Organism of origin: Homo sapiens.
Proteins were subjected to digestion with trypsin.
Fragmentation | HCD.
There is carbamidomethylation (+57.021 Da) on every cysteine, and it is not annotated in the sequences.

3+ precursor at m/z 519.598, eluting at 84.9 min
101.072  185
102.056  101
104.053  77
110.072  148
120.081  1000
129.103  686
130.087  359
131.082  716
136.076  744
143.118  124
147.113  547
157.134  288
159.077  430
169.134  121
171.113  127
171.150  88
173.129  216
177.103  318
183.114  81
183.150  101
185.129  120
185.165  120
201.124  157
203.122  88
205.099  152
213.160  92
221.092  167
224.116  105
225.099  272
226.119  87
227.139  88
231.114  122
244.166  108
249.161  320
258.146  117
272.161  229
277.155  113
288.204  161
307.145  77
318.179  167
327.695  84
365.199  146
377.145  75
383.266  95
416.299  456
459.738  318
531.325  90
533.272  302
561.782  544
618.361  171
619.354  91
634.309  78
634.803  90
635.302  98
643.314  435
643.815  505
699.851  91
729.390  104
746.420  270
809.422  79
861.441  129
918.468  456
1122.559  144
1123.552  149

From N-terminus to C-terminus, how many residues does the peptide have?
14 amino acid residues.

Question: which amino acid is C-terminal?
Lysine [K].

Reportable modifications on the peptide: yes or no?
Yes. On the peptide: deamidation on N11.

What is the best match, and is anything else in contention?
SAIYGFGDQSN(deam)LRK, probability 0.99

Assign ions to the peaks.
y1 = 147.113, y3 = 416.299, y4 = 531.325, y5 = 618.361, y6 = 746.420, y7 = 861.441, y8 = 918.468, y8^2+ = 459.738, y9^2+ = 533.272, y10 = 1122.559, y10^2+ = 561.782, y11^2+ = 643.314, y12^2+ = 699.851, b2 = 159.077, b3 = 272.161, y1-18 = 129.103, y1-17 = 130.087, y6-17 = 729.390, y6-17^2+ = 365.199, y11-18^2+ = 634.309, y11-17^2+ = 634.803, a2 = 131.082, a3 = 244.166, internal AI-28 = 157.134, internal GF-28 = 177.103, internal AI = 185.129, internal GF = 205.099, internal YG = 221.092, internal IY-28 = 249.161, internal IY = 277.155, internal GFGD = 377.145, immonium Q = 101.072, immonium F = 120.081, immonium Y = 136.076, y11-17^2+ M+1 = 635.302, y11^2+ M+1 = 643.815

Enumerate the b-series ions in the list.
b2 and b3.

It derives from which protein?
Saccharopine dehydrogenase-like oxidoreductase (SCCPDH, Q8NBX0), residues 199 to 212.